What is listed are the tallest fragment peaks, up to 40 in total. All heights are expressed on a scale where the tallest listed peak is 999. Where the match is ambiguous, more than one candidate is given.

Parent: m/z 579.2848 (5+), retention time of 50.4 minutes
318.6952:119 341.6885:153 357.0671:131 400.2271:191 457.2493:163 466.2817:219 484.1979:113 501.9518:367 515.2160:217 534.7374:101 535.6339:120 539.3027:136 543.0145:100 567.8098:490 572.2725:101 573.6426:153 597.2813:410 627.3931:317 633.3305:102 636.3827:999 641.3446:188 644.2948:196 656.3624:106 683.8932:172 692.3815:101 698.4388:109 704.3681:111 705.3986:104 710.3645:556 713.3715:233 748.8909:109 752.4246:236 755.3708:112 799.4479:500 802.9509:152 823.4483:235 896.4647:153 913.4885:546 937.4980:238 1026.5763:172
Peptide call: AIEMERGNFGGSFAGSFGGAGGHAPGVARK
P(correct): 60%
Alternative assignments: none found
Observed mass: 2891.388 Da
Annotation:
318.6952 119 unassigned
341.6885 153 unassigned
357.0671 131 unassigned
400.2271 191 unassigned
457.2493 163 unassigned
466.2817 219 unassigned
484.1979 113 unassigned
501.9518 367 unassigned
515.2160 217 unassigned
534.7374 101 unassigned
535.6339 120 unassigned
539.3027 136 y12²⁺
543.0145 100 unassigned
567.8098 490 y13²⁺
572.2725 101 unassigned
573.6426 153 unassigned
597.2813 410 unassigned
627.3931 317 y6
633.3305 102 unassigned
636.3827 999 unassigned
641.3446 188 y14²⁺
644.2948 196 unassigned
656.3624 106 unassigned
683.8932 172 unassigned
692.3815 101 unassigned
698.4388 109 unassigned
704.3681 111 y16-H2O²⁺
705.3986 104 unassigned
710.3645 556 unassigned
713.3715 233 y16²⁺
748.8909 109 y17²⁺
752.4246 236 unassigned
755.3708 112 unassigned
799.4479 500 unassigned
802.9509 152 unassigned
823.4483 235 unassigned
896.4647 153 unassigned
913.4885 546 unassigned
937.4980 238 unassigned
1026.5763 172 unassigned
Probable second peptide in the scan: MTHNLLLNYGLYRK, 3+, precursor 579.32. Ions: 484.1979: b4, 597.2813: b5, 636.3827: y5, 710.3645: b6, 799.4479: y6, 823.4483: b7, 913.4885: y7, 937.4980: b8, 1026.5763: y8

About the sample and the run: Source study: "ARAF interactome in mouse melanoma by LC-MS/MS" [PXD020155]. Sample from Mus musculus. Proteolysis: trypsin. Recorded with HCD fragmentation (instrument: Q Exactive HF-X).